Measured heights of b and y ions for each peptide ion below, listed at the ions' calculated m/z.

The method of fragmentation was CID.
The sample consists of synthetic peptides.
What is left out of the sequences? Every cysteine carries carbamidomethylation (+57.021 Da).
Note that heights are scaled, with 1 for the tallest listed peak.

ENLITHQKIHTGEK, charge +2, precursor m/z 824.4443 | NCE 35
244.093 [0.04] (b2)
276.155 [0.02] (y2)
333.177 [0.11] (y3)
357.177 [0.19] (b3)
434.225 [0.40] (y4)
470.261 [0.07] (b4)
470.764 [0.01] (y8++)
482.764 [0.01] (b8++)
539.294 [0.10] (y9++)
571.309 [0.53] (b5)
589.817 [0.22] (y10++)
646.359 [0.24] (y11++)
658.359 [0.02] (b11++)
684.367 [0.31] (y6)
686.870 [0.07] (b12++)
702.902 [0.15] (y12++)
708.367 [0.16] (b6)
751.392 [1.00] (b13++)
759.923 [0.22] (y13++)
812.462 [0.29] (y7)
836.426 [0.15] (b7)
940.521 [0.26] (y8)
964.521 [0.17] (b8)
1077.580 [0.56] (y9)
1178.628 [0.64] (y10)
1214.664 [0.22] (b10)
1291.712 [0.08] (y11)
1315.712 [0.05] (b11)
1372.733 [0.02] (b12)
1404.796 [0.02] (y12)

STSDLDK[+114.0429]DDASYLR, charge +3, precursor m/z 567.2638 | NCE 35
189.087 [0.05] (b2)
288.203 [0.03] (y2)
391.146 [0.01] (b4)
431.201 [0.01] (b7++)
451.266 [0.10] (y3)
488.715 [0.03] (b8++)
504.230 [0.05] (b5)
538.298 [0.26] (y4)
541.267 [0.08] (y8++)
546.228 [0.15] (b9++)
581.747 [0.03] (b10++)
598.781 [0.08] (y9++)
609.336 [0.10] (y5)
619.257 [0.04] (b6)
625.263 [0.02] (b11++)
655.323 [0.08] (y10++)
712.836 [0.07] (y11++)
724.362 [0.07] (y6)
756.352 [1.00] (y12++)
763.336 [0.01] (b13++)
806.876 [0.03] (y13++)
839.389 [0.04] (y7)

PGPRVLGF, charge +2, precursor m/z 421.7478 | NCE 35
155.081 [0.21] (b2)
166.086 [0.67] (y1)
204.621 [0.07] (b4++)
223.108 [0.59] (y2)
254.156 [0.13] (b5++)
310.698 [0.71] (b6++)
336.192 [0.11] (y3)
339.208 [0.23] (b7++)
344.711 [0.32] (y6++)
373.221 [0.05] (y7++)
408.235 [0.15] (b4)
435.260 [0.02] (y4)
507.304 [0.34] (b5)
591.361 [0.03] (y5)
620.388 [1.00] (b6)
677.409 [0.74] (b7)
688.414 [0.82] (y6)
745.436 [0.62] (y7)